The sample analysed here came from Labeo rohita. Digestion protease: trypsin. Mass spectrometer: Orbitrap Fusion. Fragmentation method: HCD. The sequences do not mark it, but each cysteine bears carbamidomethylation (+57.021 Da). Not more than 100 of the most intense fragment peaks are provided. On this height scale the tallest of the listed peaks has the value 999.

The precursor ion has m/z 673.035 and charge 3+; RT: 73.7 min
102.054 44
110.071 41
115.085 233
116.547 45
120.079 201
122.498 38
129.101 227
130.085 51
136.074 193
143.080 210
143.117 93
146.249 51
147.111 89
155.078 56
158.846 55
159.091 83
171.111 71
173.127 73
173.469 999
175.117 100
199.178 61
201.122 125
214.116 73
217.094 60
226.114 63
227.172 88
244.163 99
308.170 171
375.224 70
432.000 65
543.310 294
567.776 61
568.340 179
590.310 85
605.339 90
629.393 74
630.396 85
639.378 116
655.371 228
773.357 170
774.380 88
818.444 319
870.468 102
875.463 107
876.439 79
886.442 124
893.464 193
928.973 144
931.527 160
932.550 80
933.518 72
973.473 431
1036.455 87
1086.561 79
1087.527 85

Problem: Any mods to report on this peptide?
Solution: The answer is no.

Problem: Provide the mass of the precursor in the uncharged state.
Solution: 2016.083 Da, i.e. (m/z − 1.00728) × 3.

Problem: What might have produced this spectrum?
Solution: AHVPVTVNLLSIDDPAVEK
Confidence: almost certain

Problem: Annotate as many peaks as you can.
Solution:
- 973.473: y9
- 818.444: b8
- 543.310: y5
- 129.101: y1-H2O
- 308.170: b3
- 773.357: y7
- 931.527: b9
- 886.442: y8
- 605.339: b6
- 147.111: y1
- 1086.561: y10
- 375.224: y3
- 130.085: y1-NH3
- 102.054: imm E
- 110.071: imm H

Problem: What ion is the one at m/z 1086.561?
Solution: The m/z 1086.561 peak is y10, meaning the last 10 residues (LSIDDPAVEK), charge 1+.

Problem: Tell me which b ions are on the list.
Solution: b3, b6, b8 and b9.